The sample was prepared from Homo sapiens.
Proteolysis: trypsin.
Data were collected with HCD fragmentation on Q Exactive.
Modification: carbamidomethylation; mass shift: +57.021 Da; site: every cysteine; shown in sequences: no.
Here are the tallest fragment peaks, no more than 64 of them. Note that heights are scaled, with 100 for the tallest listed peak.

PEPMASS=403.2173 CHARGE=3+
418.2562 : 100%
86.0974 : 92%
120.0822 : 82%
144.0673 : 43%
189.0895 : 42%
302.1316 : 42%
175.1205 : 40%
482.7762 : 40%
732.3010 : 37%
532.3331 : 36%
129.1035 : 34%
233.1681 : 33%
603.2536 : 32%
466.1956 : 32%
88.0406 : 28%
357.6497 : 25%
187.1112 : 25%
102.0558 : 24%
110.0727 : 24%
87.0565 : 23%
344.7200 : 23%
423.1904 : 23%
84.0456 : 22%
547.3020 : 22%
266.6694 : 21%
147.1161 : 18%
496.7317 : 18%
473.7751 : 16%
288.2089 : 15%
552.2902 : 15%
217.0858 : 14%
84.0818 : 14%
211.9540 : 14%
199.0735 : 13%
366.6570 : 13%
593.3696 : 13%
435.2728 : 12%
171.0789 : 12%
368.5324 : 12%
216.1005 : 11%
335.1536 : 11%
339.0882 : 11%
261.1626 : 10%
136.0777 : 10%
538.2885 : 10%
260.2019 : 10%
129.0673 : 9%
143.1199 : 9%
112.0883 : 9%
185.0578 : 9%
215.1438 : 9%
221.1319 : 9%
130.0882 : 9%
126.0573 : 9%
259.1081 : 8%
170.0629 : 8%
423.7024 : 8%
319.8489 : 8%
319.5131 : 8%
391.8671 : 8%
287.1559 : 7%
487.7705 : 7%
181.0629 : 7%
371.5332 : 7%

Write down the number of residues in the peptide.
Length: 9 residues.

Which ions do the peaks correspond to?
y1 +R: 175.1205
y2 +I: 288.2089
y3 +F: 435.2728
y4 +P: 532.3331
y4²⁺: 266.6694
y5²⁺ +R: 344.7200
y6²⁺ +F: 418.2562
y7²⁺ +E: 482.7762
y8²⁺ +E: 547.3020
y7-H2O²⁺: 473.7751
y8-H2O²⁺: 538.2885
a1: 87.0565
a2: 216.1005
imm. E-H2O: 84.0456
imm. L/I: 86.0974
imm. E: 102.0558
imm. R-NH3: 112.0883
imm. F: 120.0822

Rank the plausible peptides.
{"NEEFRPFIR": 0.99}

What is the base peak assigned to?
The m/z 418.2562 peak is y6²⁺, meaning the last 6 residues (FRPFIR), charge 2+.

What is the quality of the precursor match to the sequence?
Error +12.8 ppm vs. calculated m/z 403.2121.

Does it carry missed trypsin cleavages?
The peptide contains none.